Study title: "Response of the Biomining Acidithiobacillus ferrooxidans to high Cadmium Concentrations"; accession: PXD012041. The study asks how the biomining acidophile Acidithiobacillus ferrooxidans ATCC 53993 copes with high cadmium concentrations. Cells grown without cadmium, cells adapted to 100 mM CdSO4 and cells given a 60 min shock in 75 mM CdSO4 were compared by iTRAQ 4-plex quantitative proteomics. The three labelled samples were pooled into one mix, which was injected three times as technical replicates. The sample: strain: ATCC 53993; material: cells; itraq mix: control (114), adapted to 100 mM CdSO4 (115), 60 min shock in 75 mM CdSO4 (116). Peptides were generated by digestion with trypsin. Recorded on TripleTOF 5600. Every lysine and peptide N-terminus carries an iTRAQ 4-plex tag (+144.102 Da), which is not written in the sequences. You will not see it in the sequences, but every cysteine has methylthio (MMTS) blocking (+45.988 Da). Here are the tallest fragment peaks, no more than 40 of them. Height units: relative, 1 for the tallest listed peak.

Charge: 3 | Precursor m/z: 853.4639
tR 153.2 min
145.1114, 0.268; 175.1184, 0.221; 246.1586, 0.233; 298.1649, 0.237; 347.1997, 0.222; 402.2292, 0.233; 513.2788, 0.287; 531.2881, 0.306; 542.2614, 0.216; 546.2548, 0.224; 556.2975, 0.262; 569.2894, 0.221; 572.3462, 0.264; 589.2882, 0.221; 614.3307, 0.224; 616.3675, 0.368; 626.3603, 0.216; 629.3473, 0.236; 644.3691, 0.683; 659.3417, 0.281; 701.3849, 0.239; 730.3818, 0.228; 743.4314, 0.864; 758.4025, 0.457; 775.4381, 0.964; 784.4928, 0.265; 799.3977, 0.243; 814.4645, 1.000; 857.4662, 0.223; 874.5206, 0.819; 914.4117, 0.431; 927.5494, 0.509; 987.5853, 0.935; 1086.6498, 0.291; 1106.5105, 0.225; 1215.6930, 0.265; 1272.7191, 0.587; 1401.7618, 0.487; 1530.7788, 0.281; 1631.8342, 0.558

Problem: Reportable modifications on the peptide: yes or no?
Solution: None to report.

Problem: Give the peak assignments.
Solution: {"175.12": "y1 +R", "775.44": "y6", "874.52": "y7 +V", "987.59": "y8 +L", "1086.65": "y9 +V", "1215.69": "y10 +E", "1272.72": "y11 +G", "1401.76": "y12 +E", "701.38": "y12(2+)", "1530.78": "y13 +E", "1631.83": "y14 +T", "246.16": "b1 +T", "347.20": "b2 +T", "531.29": "b4 +PS", "644.37": "b5 +I", "743.43": "b6 +V", "814.46": "b7 +A", "927.55": "b8 +I", "572.35": "y4-NH3", "513.28": "b4-H2O", "626.36": "b5-H2O", "616.37": "a5"}

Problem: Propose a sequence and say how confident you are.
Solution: TTPSIVAITEEGEVLVGEAAKR (99%)